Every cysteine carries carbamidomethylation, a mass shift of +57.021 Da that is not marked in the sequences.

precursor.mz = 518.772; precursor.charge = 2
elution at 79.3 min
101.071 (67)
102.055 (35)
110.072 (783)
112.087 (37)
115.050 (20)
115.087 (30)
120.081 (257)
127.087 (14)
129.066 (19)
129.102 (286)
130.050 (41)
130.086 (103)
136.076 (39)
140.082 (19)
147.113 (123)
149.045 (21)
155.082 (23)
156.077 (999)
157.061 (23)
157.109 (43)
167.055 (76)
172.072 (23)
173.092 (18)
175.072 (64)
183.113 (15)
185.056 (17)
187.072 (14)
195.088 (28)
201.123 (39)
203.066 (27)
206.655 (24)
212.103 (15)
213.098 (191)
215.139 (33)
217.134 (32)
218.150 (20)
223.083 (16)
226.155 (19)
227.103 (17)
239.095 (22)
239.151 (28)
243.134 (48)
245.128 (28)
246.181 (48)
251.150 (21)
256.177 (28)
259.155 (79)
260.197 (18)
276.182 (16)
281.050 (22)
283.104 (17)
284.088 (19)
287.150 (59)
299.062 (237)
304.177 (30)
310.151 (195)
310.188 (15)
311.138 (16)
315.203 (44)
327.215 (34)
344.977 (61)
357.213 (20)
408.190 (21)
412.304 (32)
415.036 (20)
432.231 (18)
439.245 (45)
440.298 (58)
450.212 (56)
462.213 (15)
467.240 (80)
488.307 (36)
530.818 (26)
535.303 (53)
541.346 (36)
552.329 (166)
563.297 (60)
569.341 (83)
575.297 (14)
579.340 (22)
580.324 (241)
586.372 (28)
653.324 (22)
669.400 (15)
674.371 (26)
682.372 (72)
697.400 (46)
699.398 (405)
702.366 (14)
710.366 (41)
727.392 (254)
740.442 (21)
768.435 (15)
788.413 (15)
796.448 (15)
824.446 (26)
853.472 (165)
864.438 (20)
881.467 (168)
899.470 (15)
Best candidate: RFYLFPGH
Match confidence: 0.99
Elemental formula: C52H69N13O10
Theoretical neutral mass: 1035.5290 Da
Share of listed intensity explained: 62%
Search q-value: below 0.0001
Protein match: Caspase-1 (Casp1, P29452)
Order not fixed by the main ion series: R1-F2
Ions assigned:
110.072	H immonium
112.087	R-17 immonium
120.081	F immonium
127.087	int PG-28
136.076	Y immonium
155.082	int PG
156.077	y1
195.088	y2-18
213.098	y2
217.134	int FP-28
245.128	int FP
276.182	a2
287.150	b2-17
304.177	b2
310.151	y3
311.138	int FY
432.231	b7-18(2+)
439.245	a3
450.212	b3-17
467.240	b3
552.329	a4
563.297	b4-17
580.324	b4
699.398	a5
710.366	b5-17
727.392	b5
796.448	a6
824.446	b6
853.472	a7
864.438	b7-17
881.467	b7

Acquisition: The origin of the sample is Mus musculus. Conditions of this sample: fraction: SAX fraction pH 11. The digestion used trypsin. Fragmentation technique: HCD.